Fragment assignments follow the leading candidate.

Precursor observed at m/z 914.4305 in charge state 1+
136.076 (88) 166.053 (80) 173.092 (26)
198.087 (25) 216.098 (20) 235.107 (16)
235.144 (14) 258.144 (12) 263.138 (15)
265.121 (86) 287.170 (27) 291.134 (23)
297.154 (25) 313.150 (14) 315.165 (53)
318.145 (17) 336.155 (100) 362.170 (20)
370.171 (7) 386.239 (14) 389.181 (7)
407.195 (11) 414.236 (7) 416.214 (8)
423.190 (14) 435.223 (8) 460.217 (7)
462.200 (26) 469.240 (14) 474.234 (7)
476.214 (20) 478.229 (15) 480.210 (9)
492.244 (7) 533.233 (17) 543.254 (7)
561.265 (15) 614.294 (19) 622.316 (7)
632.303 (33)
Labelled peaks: 166.053 is y1 +M(ox), 265.121 is y2 +V, 423.190 is y4 +SA, 480.210 is y5 +G, 173.092 is b2 +TA, 336.155 is b3 +Y, 435.223 is b4 +V, 492.244 is b5 +G, 318.145 is y3-H2O, 416.214 is y5-CH4SO, 462.200 is y5-H2O, 474.234 is b5-H2O, 561.265 is b6-H2O, 632.303 is b7-H2O, 198.087 is int(GSA-H2O), 216.098 is int(GSA), 235.107 is int(AY), 235.144 is int(YV-CO), 258.144 is int(SAV), 263.138 is int(YV), 315.165 is int(VGSA), 136.076 is imm. Y
Potential peptides:
1. TAYVGSAVM(ox) (firm)
Chemical formula: C39H63N9O14S | Calculated mass: 913.4215 Da | Precursor mass error: +1.9 ppm | Share of listed intensity explained: 72% | Backbone bonds with an ion: 6 of 8 | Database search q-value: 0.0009 | Source protein: Pleckstrin homology domain-containing family B member 2 (PLEKHB2, Q96CS7) | Protein positions: 111-119 | Species: Homo sapiens | Order not fixed by the main ion series: T1-A2, S6-A7

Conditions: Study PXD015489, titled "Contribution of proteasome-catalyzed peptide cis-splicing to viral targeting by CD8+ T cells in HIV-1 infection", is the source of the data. Origin (species): Homo sapiens. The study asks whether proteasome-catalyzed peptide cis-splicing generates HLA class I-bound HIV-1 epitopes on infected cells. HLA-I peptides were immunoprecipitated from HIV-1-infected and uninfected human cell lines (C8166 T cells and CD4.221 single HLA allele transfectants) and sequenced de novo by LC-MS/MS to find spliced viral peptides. Sample details: strain: CD4.221 HLA-C*03:03 transfectant; material: B cell line cells; treatment: HIV-1 NL4-3 infection; extract: HLA class I-bound peptides (W6/32 immunoprecipitation). There was no protease digestion in this experiment. Instrument used: Orbitrap Fusion Lumos.